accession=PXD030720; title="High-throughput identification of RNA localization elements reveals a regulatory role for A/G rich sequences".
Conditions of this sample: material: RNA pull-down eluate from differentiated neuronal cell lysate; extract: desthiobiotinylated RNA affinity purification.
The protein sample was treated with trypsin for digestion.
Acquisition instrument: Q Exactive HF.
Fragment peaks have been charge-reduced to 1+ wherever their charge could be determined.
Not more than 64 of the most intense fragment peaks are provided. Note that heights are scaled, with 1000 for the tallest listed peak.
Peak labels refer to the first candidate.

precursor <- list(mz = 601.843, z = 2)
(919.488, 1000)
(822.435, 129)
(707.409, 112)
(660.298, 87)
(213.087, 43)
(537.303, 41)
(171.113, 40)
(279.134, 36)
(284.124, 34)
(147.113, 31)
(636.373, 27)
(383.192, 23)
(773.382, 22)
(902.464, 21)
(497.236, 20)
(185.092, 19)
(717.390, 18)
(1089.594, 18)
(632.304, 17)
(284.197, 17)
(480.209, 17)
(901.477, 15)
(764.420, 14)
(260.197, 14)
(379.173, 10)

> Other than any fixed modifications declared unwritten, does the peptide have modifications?
No, nothing to report.

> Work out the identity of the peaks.
147.113 is y1; 260.197 is y2; 537.303 is y4; 636.373 is y5; 707.409 is y6; 822.435 is y7; 919.488 is y8; 1089.594 is y10; 171.113 is b2; 284.197 is b3; 901.477 is y8-18; 902.464 is y8-17; 185.092 is PD-28 internal; 213.087 is PD internal; 284.124 is PDA internal; 383.192 is GIPD internal; 497.236 is PDAVN internal; 660.298 is PDAVNY internal

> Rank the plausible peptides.
LGIPDAVNYIK
Probability correct: 99%

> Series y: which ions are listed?
y1, y2, y4, y5, y6, y7, y8 and y10.

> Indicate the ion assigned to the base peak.
Ion: y8. m/z: 919.488. Corresponds to the last 8 residues (PDAVNYIK), charge 1+.

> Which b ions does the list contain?
b2 and b3.

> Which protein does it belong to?
E3 UFM1-protein ligase 1 (Ufl1, Q8CCJ3), residues 275 to 285.